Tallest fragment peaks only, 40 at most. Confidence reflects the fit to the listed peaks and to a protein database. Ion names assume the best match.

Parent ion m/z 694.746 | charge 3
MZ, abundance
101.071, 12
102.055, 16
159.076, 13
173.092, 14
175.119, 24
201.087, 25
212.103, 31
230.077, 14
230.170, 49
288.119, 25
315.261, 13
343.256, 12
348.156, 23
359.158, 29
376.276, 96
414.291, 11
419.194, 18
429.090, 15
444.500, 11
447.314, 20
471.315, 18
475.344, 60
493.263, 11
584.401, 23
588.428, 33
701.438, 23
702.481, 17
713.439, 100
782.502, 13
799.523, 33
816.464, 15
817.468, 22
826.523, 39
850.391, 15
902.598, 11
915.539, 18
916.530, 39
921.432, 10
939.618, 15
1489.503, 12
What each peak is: 376.28 y1, 475.34 y2, 588.43 y3, 799.52 y5, 343.26 b1, 414.29 b2, 471.32 b3, 584.40 b4, 713.44 b5, 826.52 b6, 782.50 y5-NH3, 315.26 a1, 212.10 int(PN), 230.08 int(ND), 102.06 immonium E, 230.17 whole tag
Shortlist:
1. (tmt)-LAGLEILNDDPNLVK(tmt)	secure
Modifications: a TMT 6/10/11-plex tag on the N-terminus and a TMT 6/10/11-plex tag on K15
Formula: C88[13C]8H162N20[15N]2O28
Matched intensity: 56%
Taxon: Rattus norvegicus
Observed mass: 2081.216 Da

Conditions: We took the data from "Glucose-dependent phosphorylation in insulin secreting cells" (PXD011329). Organism: Rattus norvegicus. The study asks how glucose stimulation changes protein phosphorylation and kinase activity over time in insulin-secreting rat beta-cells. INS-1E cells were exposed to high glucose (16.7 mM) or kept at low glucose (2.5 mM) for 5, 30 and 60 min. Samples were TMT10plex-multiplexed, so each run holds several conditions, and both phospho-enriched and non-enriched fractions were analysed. Protein digestion was performed with trypsin. Recorded on LTQ Orbitrap Elite.